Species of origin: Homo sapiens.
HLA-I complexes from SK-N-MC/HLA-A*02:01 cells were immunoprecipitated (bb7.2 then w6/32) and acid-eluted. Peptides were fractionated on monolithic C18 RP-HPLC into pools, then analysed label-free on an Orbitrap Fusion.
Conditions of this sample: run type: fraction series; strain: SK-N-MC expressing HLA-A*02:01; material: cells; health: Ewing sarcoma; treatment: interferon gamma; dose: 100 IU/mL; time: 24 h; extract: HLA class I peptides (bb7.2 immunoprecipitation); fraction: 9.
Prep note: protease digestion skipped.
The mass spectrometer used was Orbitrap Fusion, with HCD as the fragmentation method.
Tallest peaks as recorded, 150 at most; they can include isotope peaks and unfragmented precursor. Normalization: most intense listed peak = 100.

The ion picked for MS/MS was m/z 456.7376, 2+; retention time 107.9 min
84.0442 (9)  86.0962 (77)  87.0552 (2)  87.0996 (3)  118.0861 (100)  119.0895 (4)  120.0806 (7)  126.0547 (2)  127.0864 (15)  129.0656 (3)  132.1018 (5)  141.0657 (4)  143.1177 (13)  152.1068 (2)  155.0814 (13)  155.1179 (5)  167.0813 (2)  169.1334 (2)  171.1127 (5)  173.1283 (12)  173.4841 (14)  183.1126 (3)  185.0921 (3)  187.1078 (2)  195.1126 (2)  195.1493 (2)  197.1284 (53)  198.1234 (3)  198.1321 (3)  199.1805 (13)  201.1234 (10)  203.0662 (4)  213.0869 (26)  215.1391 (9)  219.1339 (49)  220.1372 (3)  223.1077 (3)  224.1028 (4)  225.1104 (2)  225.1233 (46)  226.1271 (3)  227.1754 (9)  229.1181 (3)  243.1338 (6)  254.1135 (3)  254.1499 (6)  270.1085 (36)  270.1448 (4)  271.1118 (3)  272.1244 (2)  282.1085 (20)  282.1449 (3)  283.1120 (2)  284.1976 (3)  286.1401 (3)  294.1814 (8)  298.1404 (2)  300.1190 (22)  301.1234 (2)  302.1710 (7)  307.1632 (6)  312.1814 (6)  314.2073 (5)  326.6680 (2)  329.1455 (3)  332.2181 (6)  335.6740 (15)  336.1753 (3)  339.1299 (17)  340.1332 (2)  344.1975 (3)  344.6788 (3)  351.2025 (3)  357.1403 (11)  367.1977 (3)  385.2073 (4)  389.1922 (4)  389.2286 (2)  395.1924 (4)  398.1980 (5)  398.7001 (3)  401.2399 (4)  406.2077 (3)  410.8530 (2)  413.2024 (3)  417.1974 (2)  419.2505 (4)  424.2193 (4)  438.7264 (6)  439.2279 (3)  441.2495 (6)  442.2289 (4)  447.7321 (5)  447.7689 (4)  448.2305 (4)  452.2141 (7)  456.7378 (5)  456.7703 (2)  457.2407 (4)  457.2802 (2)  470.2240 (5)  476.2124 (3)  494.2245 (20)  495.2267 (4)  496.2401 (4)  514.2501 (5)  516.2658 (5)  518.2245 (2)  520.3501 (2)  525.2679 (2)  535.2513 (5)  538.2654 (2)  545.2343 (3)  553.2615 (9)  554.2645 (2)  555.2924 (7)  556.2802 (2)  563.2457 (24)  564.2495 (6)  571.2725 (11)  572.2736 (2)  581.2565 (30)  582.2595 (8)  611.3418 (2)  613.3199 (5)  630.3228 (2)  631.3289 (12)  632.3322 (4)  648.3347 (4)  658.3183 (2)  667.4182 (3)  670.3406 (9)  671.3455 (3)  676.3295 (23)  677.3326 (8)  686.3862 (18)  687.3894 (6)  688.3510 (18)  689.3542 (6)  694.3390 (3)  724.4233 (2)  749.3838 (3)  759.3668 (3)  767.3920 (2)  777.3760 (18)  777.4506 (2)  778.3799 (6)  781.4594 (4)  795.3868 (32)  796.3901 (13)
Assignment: (-17.03)-QLGPDSLTV (secure, 99%)
PTMs: cyclisation to pyroglutamate on the N-terminus
Molecular formula: C40H65N9O15
Calculated mass: 911.4600 Da
Error: +0.7 ppm
Intensity explained: 71%
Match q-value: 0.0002
Protein match: Neutral alpha-glucosidase AB (GANAB, Q14697)
Precursor neutral mass: 911.461 Da
Residues whose order the peaks leave open: Q1-L2, P4-D5
Fragment annotation:
m/z 84.0442: a(1)
m/z 86.0962: immonium L/I
m/z 87.0996: immonium L/I+i
m/z 118.0861: y(1)
m/z 119.0895: y(1)+i
m/z 127.0864: int GP-28
m/z 143.1177: int LG-28
m/z 155.0814: int GP
m/z 171.1127: int LG
m/z 185.0921: int PD-28
m/z 197.1284: a(2)
m/z 198.1321: a(2)+i
m/z 201.1234: y(2)-18
m/z 203.0662: int DS
m/z 213.0869: int PD
m/z 215.1391: int LT
m/z 219.1339: y(2)
m/z 220.1372: y(2)+i
m/z 225.1233: b(2)
m/z 226.1271: b(2)+i
m/z 254.1499: a(3)
m/z 270.1085: int GPD
m/z 271.1118: int GPD+i
m/z 282.1085: int PDS-18
m/z 282.1449: b(3)
m/z 283.1120: int PDS-18+i
m/z 300.1190: int PDS
m/z 301.1234: int PDS+i
m/z 302.1710: int SLT
m/z 314.2073: y(3)-18
m/z 332.2181: y(3)
m/z 357.1403: int GPDS
m/z 401.2399: y(4)-18
m/z 413.2024: int PDSL
m/z 417.1974: int DSLT
m/z 419.2505: y(4)
m/z 447.7321: p-18^2
m/z 448.2305: p-18^2+i
m/z 456.7378: p^2
m/z 457.2407: p^2+i
m/z 476.2124: b(5)-18
m/z 494.2245: b(5)
m/z 495.2267: b(5)+i
m/z 514.2501: int PDSLT
m/z 516.2658: y(5)-18
m/z 553.2615: a(6)
m/z 554.2645: a(6)+i
m/z 563.2457: b(6)-18
m/z 564.2495: b(6)-18+i
m/z 581.2565: b(6)
m/z 582.2595: b(6)+i
m/z 613.3199: y(6)-18
m/z 631.3289: y(6)
m/z 632.3322: y(6)+i
m/z 670.3406: y(7)-18
m/z 671.3455: y(7)-18+i
m/z 676.3295: b(7)-18
m/z 677.3326: b(7)-18+i
m/z 688.3510: y(7)
m/z 689.3542: y(7)+i
m/z 694.3390: b(7)
m/z 767.3920: a(8)
m/z 777.3760: b(8)-18
m/z 778.3799: b(8)-18+i
m/z 795.3868: b(8)
m/z 796.3901: b(8)+i